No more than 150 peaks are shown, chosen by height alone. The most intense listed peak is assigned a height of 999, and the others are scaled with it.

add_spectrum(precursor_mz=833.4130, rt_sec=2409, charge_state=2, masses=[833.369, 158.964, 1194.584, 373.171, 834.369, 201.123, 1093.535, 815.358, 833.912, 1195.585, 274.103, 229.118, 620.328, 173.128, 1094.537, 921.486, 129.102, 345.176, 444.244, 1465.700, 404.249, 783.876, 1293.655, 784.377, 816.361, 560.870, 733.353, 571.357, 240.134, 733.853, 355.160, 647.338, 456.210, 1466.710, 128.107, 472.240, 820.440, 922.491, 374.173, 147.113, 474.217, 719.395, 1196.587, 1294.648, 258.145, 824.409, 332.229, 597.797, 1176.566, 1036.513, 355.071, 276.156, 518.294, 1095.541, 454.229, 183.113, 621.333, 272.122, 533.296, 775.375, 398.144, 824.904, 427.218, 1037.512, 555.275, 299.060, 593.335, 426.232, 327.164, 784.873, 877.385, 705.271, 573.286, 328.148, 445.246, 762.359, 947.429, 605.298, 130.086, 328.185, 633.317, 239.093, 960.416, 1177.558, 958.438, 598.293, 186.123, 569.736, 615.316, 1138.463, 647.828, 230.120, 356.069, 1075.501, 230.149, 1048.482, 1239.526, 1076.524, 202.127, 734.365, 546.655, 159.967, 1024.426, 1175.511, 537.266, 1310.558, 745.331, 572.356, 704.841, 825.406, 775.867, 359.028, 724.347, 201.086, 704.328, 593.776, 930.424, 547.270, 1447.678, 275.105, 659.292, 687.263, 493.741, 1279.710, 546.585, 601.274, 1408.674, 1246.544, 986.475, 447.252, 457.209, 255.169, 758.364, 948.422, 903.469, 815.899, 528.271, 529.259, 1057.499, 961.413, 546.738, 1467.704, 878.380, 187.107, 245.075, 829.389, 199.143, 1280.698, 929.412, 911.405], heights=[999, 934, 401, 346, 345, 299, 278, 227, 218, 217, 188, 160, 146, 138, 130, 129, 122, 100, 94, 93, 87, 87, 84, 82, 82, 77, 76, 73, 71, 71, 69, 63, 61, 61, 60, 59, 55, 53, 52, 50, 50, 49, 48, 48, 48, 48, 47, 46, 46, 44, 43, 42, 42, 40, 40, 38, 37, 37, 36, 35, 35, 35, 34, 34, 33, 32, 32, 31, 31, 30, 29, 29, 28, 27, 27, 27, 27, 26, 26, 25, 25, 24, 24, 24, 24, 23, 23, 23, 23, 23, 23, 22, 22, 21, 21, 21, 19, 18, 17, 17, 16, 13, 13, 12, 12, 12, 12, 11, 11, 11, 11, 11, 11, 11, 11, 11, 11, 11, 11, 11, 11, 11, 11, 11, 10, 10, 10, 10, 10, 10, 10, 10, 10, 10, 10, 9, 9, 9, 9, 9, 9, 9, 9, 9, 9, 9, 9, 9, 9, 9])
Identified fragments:
129.102  y1-H2O+
130.086  y1-NH3+
147.113  y1+
173.128  a2+
183.113  b2-H2O+
187.107  int VS
201.123  b2+
202.127  b2+ 13C
230.149  a3+
240.134  b3-H2O+
258.145  b3+
272.122  int GDV
274.103  int TGD
275.105  int TGD 13C
276.156  y2+
345.176  a4+
355.160  b4-H2O+
373.171  b4+
374.173  b4+ 13C
404.249  y3+
444.244  a5+
445.246  a5+ 13C
454.229  b5-H2O+
472.240  b5+
474.217  int SEKE
533.296  y4+
547.270  y10++
555.275  b6-H2O+
573.286  b6+
597.797  y11++
598.293  y11++ 13C
620.328  y5+
621.333  y5+ 13C
704.841  y13++
719.395  y6+
724.347  y14-H2O++
733.353  y14++
733.853  y14++ 13C
745.331  b8+
783.876  y15++
784.377  y15++ 13C
784.873  y15++ 13C2
820.440  y7+
824.409  parent-H2O++
824.904  parent-H2O++ 13C
825.406  parent-H2O++ 13C2
903.469  y8-H2O+
921.486  y8+
922.491  y8+ 13C
929.412  b10-H2O+
947.429  b10+
1036.513  y9+
1037.512  y9+ 13C
1093.535  y10+
1094.537  y10+ 13C
1095.541  y10+ 13C2
1176.566  y11-H2O+
1194.584  y11+
1195.585  y11+ 13C
1196.587  y11+ 13C2
1293.655  y12+
1294.648  y12+ 13C
1408.674  y13+
1447.678  y14-H2O+
1465.700  y14+
1466.710  y14+ 13C
1467.704  y14+ 13C2
Peptide call: VTGDVTGDTTVSEKEK (99%)
Modified residues: none; Precursor error: +0.6 ppm; Matched intensity: 51%; Cleavages seen: 15 of 15; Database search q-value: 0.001; Observed mass: 1664.811 Da; Residues whose order the peaks leave open: none

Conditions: Source species: Arabidopsis thaliana. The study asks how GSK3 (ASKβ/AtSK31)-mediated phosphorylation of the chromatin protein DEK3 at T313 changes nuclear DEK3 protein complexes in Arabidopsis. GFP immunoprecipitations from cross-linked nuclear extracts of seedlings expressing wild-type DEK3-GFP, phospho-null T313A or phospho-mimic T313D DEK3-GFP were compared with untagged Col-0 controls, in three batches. Conditions of this sample: material: seedling nuclei; time: 10 days old; genotype: DEK3 T313D-GFP (phospho-mimic); treatment: GFP immunoprecipitation; extract: anti-GFP pull-down of cross-linked nuclear extract. Proteins were subjected to digestion with trypsin. For these measurements the instrument was Q Exactive and fragmentation was done by HCD.